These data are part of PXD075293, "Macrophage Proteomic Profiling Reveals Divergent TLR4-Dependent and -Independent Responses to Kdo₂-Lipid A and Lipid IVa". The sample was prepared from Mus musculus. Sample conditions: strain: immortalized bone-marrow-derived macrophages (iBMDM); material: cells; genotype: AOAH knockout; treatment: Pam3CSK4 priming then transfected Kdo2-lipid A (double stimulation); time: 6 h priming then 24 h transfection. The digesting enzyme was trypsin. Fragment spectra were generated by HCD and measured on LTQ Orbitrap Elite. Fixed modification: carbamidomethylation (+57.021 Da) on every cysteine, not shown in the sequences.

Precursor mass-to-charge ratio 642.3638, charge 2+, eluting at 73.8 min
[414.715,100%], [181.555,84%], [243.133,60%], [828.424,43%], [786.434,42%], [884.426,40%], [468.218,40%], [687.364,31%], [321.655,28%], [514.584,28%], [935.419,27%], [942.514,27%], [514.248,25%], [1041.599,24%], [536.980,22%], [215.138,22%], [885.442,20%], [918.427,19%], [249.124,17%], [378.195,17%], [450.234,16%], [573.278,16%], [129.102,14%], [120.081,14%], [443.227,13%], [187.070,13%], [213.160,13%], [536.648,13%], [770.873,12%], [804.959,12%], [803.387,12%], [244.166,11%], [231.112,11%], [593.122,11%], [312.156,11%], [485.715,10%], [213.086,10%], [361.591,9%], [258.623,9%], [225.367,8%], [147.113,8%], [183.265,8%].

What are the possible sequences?
#1 IEVGVVTVENPK (99%)

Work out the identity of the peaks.
y1-H2O = 129.102, y1 = 147.113, a2 = 215.138, b2 = 243.133, y2 = 244.166, y6 = 687.364, y7 = 786.434, y9 = 942.514, y10 = 1041.599